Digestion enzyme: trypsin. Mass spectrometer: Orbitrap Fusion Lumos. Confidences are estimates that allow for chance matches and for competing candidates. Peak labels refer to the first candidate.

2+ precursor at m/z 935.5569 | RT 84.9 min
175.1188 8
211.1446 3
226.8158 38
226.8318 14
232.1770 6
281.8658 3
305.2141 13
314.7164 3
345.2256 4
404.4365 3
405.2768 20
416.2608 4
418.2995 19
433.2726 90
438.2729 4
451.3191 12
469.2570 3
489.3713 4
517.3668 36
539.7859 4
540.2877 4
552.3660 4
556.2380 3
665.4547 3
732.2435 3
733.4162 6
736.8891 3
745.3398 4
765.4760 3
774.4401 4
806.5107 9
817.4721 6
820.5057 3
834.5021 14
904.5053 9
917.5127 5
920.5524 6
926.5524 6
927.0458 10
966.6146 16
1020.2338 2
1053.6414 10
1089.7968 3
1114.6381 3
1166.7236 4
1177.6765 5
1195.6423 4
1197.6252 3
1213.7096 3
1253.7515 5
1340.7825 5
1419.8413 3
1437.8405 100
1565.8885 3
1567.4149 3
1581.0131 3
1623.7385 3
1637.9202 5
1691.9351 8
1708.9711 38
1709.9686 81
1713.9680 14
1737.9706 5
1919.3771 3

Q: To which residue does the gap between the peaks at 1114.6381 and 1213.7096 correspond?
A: Subtraction gives 99.0715, which matches the residue mass of valine (V) (99.0684).

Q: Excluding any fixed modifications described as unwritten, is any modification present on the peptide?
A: Yep: a TMTpro tag on the N-terminus.

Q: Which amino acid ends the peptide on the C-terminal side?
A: R, arginine.

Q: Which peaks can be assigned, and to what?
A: 175.1188 = y1 | 345.2256 = y3 | 416.2608 = y4 | 966.6146 = y9 | 1053.6414 = y10 | 1166.7236 = y11 | 1253.7515 = y12 | 1340.7825 = y13 | 1437.8405 = y14 | 433.2726 = b1 | 817.4721 = b5 | 904.5053 = b6 | 1114.6381 = b8 | 1213.7096 = b9 | 1419.8413 = y14-H2O | 1565.8885 = b13-NH3 | 405.2768 = a1 | 926.5524 = p-H2O++ | 927.0458 = p-NH3++ | 211.1446 = PL internal | 438.2729 = PLVQ internal | 305.2141 = cleaved tag

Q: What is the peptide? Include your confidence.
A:
#1 [TMTpro]-QPSSLSPLVQLAGIR, confident

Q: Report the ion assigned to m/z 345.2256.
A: What appears at m/z 345.2256 is y3, namely the last 3 residues (GIR), charge 1+.